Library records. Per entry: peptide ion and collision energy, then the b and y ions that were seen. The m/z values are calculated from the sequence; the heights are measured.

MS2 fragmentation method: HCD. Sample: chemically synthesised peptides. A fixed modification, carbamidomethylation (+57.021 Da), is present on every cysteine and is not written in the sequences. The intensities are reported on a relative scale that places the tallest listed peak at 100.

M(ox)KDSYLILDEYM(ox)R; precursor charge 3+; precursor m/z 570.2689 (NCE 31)
- 175.119|9% = y1+
- 276.138|5% = b2+
- 307.634|1% = y4++
- 321.134|1% = b5++
- 322.154|5% = y2+
- 365.147|1% = y5++
- 377.676|5% = b6++
- 391.165|4% = b3+
- 421.689|6% = y6++
- 434.218|2% = b7++
- 478.197|1% = b4+
- 485.218|17% = y3+
- 614.260|31% = y4+
- 641.260|31% = b5+
- 729.287|86% = y5+
- 754.344|100% = b6+
- 842.371|61% = y6+
- 867.428|41% = b7+
- 955.455|12% = y7+
- 1095.539|2% = b9+

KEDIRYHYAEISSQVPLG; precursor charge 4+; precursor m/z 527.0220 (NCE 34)
- 187.090|1% = b3++
- 189.123|19% = y2+
- 258.145|6% = b2+
- 286.176|100% = y3+
- 373.172|11% = b3+
- 385.245|5% = y4+
- 392.865|1% = b9+++
- 435.879|7% = b10+++
- 471.743|5% = b7++
- 473.574|4% = b11+++
- 502.584|11% = b12+++
- 531.595|4% = b13+++
- 553.275|6% = b8++
- 574.281|2% = b14+++
- 588.793|11% = b9++
- 607.304|2% = b15+++
- 653.315|54% = b10++
- 709.857|24% = b11++
- 753.373|17% = b12++
- 796.889|9% = b13++
- 805.420|10% = b6+
- 860.918|17% = b14++
- 942.479|2% = b7+
- 1105.542|1% = b8+

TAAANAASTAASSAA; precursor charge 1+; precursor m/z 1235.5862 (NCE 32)
- 173.092|32% = b2+
- 244.129|39% = b3+
- 315.166|55% = b4+
- 429.209|36% = b5+
- 500.246|100% = b6+
- 571.283|76% = b7+
- 658.315|54% = b8+

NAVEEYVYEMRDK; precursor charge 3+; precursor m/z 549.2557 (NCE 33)
- 147.113|20% = y1+
- 186.087|22% = b2+
- 285.156|11% = b3+
- 418.241|2% = y3+
- 421.197|13% = y6++
- 470.731|7% = y7++
- 543.241|3% = b5+
- 549.281|100% = y4+
- 552.263|19% = y8++
- 616.784|12% = y9++
- 678.324|31% = y5+
- 681.306|37% = y10++
- 706.304|3% = b6+
- 730.840|16% = y11++
- 841.387|70% = y6+
- 940.456|29% = y7+
- 1103.519|16% = y8+
- 1232.562|9% = y9+
- 1361.604|3% = y10+

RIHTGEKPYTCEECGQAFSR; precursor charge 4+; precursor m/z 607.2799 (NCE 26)
- 175.119|6% = y1+
- 262.151|17% = y2+
- 270.192|4% = b2+
- 407.251|11% = b3+
- 409.219|46% = y3+
- 411.733|8% = b7++
- 413.187|15% = y7++
- 448.556|9% = b11+++
- 477.709|6% = y8++
- 480.257|81% = y4+
- 491.570|27% = b12+++
- 534.584|51% = b13+++
- 541.791|11% = b9++
- 587.928|16% = b14+++
- 592.315|13% = b10++
- 608.315|27% = y5+
- 649.621|7% = b16+++
- 665.337|72% = y6+
- 672.330|18% = b11++
- 673.300|9% = b17+++
- 673.956|4% = y17+++
- 694.363|5% = b6+
- 736.851|45% = b12++
- 801.372|100% = b13++
- 822.458|5% = b7+
- 825.367|57% = y7+
- 881.388|24% = b14++
- 909.898|16% = b15++
- 954.410|13% = y8+
- 973.928|11% = b16++
- 1009.446|8% = b17++
- 1010.430|13% = y17++
- 1083.452|5% = y9+

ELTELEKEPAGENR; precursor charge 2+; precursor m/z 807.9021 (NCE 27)
- 175.119|4% = y1+
- 243.134|12% = b2+
- 289.162|16% = y2+
- 344.182|13% = b3+
- 473.224|21% = b4+
- 475.226|6% = y4+
- 515.252|4% = y9++
- 571.794|7% = y10++
- 586.308|13% = b5+
- 636.315|14% = y11++
- 643.316|100% = y6+
- 686.839|38% = y12++
- 715.351|11% = b6+
- 743.381|14% = y13++
- 772.358|54% = y7+
- 843.446|7% = b7+
- 900.453|40% = y8+
- 972.488|41% = b8+
- 1029.496|52% = y9+
- 1140.578|3% = b10+
- 1142.580|23% = y10+
- 1271.623|11% = y11+
- 1326.642|4% = b12+
- 1372.670|10% = y12+